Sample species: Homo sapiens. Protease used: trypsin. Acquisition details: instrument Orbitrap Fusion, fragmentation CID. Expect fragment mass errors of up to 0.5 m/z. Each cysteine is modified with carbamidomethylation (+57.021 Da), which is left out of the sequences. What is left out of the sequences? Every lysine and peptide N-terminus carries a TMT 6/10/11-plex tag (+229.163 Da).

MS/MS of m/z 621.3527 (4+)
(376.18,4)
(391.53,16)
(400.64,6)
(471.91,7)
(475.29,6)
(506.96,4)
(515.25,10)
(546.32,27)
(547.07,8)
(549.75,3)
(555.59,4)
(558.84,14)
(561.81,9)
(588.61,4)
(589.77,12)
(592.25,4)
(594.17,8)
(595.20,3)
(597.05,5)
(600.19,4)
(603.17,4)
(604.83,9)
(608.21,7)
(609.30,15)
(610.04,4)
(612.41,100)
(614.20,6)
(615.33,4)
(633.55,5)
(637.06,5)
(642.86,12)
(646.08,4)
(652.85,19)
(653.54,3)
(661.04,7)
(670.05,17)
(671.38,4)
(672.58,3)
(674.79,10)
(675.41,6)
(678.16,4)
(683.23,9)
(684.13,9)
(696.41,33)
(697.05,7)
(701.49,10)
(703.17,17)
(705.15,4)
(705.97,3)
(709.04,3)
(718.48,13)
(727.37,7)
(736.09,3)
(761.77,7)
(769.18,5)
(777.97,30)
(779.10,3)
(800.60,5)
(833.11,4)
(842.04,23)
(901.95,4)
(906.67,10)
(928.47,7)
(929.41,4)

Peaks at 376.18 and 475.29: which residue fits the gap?
The gap comes to 99.11. The residue that fits is valine (V), residue mass 99.07.

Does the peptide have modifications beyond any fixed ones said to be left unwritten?
No modifications to list.

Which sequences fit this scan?
1. SALLSVQYSSTSSDRPVVK - 0.99

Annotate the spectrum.
y1 at 376.18 | y2 at 475.29 | y4 at 671.38 | y8²⁺ at 558.84 | y9²⁺ at 609.30 | y10²⁺ at 652.85 | y11²⁺ at 696.41 | y12²⁺ at 777.97 | y13²⁺ at 842.04 | y13³⁺ at 561.81 | b5 at 701.49 | b6 at 800.60 | b7 at 928.47 | b9²⁺ at 589.77 | b11²⁺ at 684.13 | b15²⁺ at 906.67 | b12-H2O²⁺ at 718.48 | b7 isotope at 929.41